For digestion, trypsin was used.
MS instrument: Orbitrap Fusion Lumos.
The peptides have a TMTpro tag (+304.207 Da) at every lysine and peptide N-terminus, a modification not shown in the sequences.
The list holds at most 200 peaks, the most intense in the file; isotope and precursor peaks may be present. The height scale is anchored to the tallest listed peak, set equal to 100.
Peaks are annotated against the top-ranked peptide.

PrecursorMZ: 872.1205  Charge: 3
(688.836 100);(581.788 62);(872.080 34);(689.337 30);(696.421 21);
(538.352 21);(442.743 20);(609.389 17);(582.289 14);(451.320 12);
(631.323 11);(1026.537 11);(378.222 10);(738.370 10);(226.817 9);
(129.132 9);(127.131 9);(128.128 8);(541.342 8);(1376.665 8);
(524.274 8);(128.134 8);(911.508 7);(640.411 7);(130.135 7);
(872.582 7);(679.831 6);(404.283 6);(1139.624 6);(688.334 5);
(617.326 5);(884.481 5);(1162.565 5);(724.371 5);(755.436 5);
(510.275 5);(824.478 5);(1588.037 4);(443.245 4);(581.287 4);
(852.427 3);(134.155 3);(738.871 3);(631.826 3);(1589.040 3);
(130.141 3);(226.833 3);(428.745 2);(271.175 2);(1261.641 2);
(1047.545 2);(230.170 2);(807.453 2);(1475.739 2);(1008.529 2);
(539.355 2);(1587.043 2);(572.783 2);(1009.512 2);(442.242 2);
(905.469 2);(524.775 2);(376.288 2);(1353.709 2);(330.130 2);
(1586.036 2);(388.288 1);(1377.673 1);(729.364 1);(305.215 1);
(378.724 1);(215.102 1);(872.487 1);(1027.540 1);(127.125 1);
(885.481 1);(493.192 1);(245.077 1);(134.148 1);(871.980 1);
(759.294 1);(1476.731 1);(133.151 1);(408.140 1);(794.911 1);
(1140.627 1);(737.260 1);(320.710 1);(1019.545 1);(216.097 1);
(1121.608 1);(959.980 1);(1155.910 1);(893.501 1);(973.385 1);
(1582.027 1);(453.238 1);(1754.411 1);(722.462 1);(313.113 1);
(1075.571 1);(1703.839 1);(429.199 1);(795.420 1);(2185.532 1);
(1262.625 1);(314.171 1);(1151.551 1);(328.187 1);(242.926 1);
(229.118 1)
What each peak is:
- 451.32: y1 +K
- 538.35: y2 +S
- 609.39: y3 +A
- 696.42: y4 +S
- 824.48: y5 +Q
- 911.51: y6 +S
- 1026.54: y7 +D
- 1139.62: y8 +I
- 1353.71: y10 +DV
- 404.28: b1 +V
- 541.34: b2 +H
- 271.18: b2^2+
- 640.41: b3 +V
- 320.71: b3^2+
- 755.44: b4 +D
- 378.22: b4^2+
- 884.48: b5 +E
- 442.74: b5^2+
- 1047.55: b6 +Y
- 524.27: b6^2+
- 1162.57: b7 +D
- 581.79: b7^2+
- 1261.64: b8 +V
- 631.32: b8^2+
- 1376.67: b9 +D
- 688.84: b9^2+
- 1475.74: b10 +V
- 738.37: b10^2+
- 794.91: b11^2+ +I
- 1703.84: b12 +D
- 852.43: b12^2+
- 959.98: b14^2+ +SQ
- 807.45: y5-NH3
- 893.50: y6-H2O
- 1008.53: y7-H2O
- 1009.51: y7-NH3
- 1121.61: y8-H2O
- 572.78: b7-H2O^2+
- 679.83: b9-H2O^2+
- 729.36: b10-H2O^2+
- 376.29: a1
- 1019.55: a6
- 215.10: int. VD
- 216.10: int. SQ
- 229.12: int. ID
- 245.08: int. DE
- 314.17: int. VDV
- 328.19: int. DVI
- 330.13: int. DVD
- 408.14: int. DEY
- 429.20: int. DVDV
- 493.19: int. YDVD
- 305.22: tag ion
- 127.13: tag reporter
- 127.13: tag reporter
- 128.13: tag reporter
- 128.13: tag reporter
- 129.13: tag reporter
- 130.14: tag reporter
- 130.14: tag reporter
- 133.15: tag reporter
- 134.15: tag reporter
- 134.16: tag reporter
- 378.72: b4^2+ isotope
- 443.25: b5^2+ isotope
- 524.78: b6^2+ isotope
- 539.36: y2 isotope
- 582.29: b7^2+ isotope
- 631.83: b8^2+ isotope
- 689.34: b9^2+ isotope
- 738.87: b10^2+ isotope
- 795.42: b11^2+ isotope
- 885.48: b5 isotope
- 1027.54: y7 isotope
- 1140.63: y8 isotope
- 1377.67: b9 isotope
- 1476.73: b10 isotope
Proposed peptides:
1. VHVDEYDVDVIDSQSASK: very high, 99%
Backbone bonds with an ion: 17 of 17; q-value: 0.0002; Measured neutral mass: 2613.340 Da